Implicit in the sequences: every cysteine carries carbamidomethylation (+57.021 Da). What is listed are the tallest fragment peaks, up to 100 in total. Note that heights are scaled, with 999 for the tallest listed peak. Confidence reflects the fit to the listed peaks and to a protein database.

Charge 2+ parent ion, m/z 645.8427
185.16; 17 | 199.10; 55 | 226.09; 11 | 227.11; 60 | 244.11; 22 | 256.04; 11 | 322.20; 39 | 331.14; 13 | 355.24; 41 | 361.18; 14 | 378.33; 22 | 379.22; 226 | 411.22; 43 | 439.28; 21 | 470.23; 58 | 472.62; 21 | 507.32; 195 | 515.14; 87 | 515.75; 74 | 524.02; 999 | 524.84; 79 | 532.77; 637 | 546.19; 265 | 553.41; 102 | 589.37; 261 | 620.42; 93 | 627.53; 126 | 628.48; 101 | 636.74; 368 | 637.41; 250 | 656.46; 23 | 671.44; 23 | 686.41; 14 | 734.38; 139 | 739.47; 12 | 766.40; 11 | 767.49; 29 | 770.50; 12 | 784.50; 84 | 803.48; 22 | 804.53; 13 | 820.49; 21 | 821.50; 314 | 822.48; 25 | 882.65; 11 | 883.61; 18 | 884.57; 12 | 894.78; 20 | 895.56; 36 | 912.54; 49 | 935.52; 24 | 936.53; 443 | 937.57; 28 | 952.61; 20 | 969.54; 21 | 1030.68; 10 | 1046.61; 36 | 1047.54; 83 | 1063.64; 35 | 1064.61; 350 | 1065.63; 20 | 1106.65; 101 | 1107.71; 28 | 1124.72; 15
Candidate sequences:
  LIQDSNLQGHR(+10.01) (firm)
Mods: a heavy SILAC label on R11; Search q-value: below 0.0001; From protein: UDP-N-acetylenolpyruvoylglucosamine reductase (murB, A6QF47); Measured neutral mass: 1289.671 Da; Order not shown by the fragments: none
Interpreted peaks:
185.16	y1
199.10	a2
227.11	b2
322.20	y2
355.24	b3
379.22	y3
411.22	y7++
470.23	b4
507.32	y4
524.02	y9-H2O++
532.77	y9++
589.37	y10++
620.42	y5
636.74	precursor-H2O++
671.44	b6
734.38	y6
767.49	b7-NH3
784.50	b7
803.48	y7-H2O
821.50	y7
822.48	y7 iso1
895.56	b8-NH3
912.54	b8
936.53	y8
937.57	y8 iso1
952.61	b9-NH3
969.54	b9
1046.61	y9-H2O
1047.54	y9-NH3
1064.61	y9
1065.63	y9 iso1
1106.65	b10
1107.71	b10 iso1

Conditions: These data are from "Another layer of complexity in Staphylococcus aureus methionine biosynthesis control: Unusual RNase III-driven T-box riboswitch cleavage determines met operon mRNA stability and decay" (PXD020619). In terms of species, the sample is from Staphylococcus aureus subsp. aureus str. Newman. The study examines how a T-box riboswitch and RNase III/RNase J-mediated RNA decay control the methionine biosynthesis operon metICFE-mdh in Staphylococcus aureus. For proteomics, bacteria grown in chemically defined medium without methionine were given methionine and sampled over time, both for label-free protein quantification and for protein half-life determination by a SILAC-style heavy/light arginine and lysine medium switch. Experimental condition: strain: Newman; material: cells; medium: chemically defined medium without methionine; treatment: methionine addition after methionine deprivation; dose: 10 mM methionine. Protease used: trypsin. Expect fragment mass errors of up to 0.5 m/z.